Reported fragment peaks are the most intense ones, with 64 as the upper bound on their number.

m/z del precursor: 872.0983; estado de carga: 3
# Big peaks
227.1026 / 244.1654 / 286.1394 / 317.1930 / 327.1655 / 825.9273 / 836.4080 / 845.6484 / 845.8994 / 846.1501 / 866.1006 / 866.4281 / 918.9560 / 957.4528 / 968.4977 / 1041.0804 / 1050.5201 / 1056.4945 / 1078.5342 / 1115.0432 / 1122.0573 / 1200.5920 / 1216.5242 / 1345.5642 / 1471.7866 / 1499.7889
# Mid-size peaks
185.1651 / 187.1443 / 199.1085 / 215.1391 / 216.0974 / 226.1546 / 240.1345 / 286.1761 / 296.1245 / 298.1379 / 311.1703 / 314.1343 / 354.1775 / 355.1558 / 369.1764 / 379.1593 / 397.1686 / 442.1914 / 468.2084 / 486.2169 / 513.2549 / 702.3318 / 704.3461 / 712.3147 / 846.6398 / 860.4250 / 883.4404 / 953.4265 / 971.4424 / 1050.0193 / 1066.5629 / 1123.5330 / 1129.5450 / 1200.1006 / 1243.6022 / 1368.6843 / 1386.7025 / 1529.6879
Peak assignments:
y3 +AAR: 317.1930
y10: 1066.5629
y15++: 825.9273
y16++ +D: 883.4404
y17++ +A: 918.9560
y18++ +V: 968.4977
y19++ +Y: 1050.0193
y20++ +G: 1078.5342
y21++ +S: 1122.0573
y23++ +GV: 1200.1006
y24++ +S: 1243.6022
b2 +QS: 216.0974
b4-H2O: 354.1775
b4-NH3: 355.1558
b5-NH3: 442.1914
parent-H2O+++: 866.1006
parent-NH3+++: 866.4281
internal-VAD: 286.1394
y19++ iso1: 1050.5201
y23++ iso1: 1200.5920
Peptide candidates:
  QSGVSGYVADGANRWPSVHTLDAAR - highly likely
Elemental formula: C112H172N36O37; Mass error: +1.8 ppm; Matched intensity: 37%; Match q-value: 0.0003; Protein match: Oxidoreductase (FRAAL2257, Q0RNI2); Position in protein: 193-217; Protein's organism: Frankia alni; Neutral mass: 2613.273 Da

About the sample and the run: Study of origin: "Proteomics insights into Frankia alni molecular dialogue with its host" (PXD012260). Origin (species): Frankia alni ACN14a. The sample: strain: ACN14a. The protease used was trypsin. MS instrument: Q Exactive.